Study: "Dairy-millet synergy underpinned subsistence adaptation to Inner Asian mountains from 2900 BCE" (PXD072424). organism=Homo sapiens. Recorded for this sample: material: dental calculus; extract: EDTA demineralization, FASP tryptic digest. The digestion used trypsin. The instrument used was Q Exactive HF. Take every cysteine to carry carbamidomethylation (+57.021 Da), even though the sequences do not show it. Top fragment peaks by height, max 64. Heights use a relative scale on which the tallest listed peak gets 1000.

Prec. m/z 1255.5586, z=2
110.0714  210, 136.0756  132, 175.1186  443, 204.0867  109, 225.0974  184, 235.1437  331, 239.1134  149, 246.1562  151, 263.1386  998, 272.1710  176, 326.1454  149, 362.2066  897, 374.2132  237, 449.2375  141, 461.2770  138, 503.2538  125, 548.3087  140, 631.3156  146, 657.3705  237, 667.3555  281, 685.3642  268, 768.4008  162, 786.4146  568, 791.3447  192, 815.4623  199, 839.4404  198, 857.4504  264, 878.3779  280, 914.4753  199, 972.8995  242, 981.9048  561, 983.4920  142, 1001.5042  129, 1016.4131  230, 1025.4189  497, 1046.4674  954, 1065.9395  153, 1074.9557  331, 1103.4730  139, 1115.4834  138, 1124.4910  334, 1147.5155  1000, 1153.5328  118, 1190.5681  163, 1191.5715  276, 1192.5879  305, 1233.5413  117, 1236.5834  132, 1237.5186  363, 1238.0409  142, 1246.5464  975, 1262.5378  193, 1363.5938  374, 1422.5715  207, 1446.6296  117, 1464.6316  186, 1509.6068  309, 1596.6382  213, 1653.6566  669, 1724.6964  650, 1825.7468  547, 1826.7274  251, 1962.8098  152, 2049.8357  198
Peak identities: [(110.0714, "immonium H"), (136.0756, "immonium Y"), (175.1186, "y1"), (225.0974, "int. SH"), (235.1437, "a2"), (239.1134, "int. HT"), (246.1562, "y2"), (263.1386, "b2"), (326.1454, "int. SHT"), (362.2066, "b3"), (374.2132, "y3"), (461.2770, "b4"), (503.2538, "y4"), (548.3087, "b5"), (631.3156, "y5"), (657.3705, "a6"), (667.3555, "b6-H2O"), (685.3642, "b6"), (768.4008, "b7-H2O"), (786.4146, "b7"), (791.3447, "y6"), (839.4404, "b8-H2O"), (857.4504, "b8"), (878.3779, "y7"), (914.4753, "b9"), (972.8995, "y18-H2O++"), (981.9048, "y18++"), (983.4920, "b10-H2O"), (1001.5042, "b10"), (1016.4131, "y19-H2O++"), (1025.4189, "y19++"), (1046.4674, "y9"), (1065.9395, "y20-H2O++"), (1074.9557, "y20++"), (1115.4834, "y21-H2O++"), (1124.4910, "y21++"), (1147.5155, "y10"), (1246.5464, "prec-H2O++"), (1262.5378, "y11"), (1363.5938, "b13"), (1422.5715, "y12"), (1446.6296, "b14-H2O"), (1464.6316, "b14"), (1509.6068, "y13"), (1596.6382, "y14"), (1653.6566, "y15"), (1724.6964, "y16"), (1825.7468, "y17"), (1962.8098, "y18"), (2049.8357, "y19")]
Assignment: YVVVSHTAGSSCN(deam)TPASCQQ(deam)QAR
Reliability: 85%
Alternative assignments: YVVVSHTAGSSCN(deam)TPASCQQQ(deam)AR [10%]
Modified residues: deamidation on N13 and deamidation on Q20
Theoretical neutral mass: 2509.0962 Da
Precursor mass error: +2.6 ppm
Explained intensity: 86%
Protein match: Peptidoglycan recognition protein 1 (PGLYRP1, O75594)
Species: Homo sapiens
Neutral mass: 2509.103 Da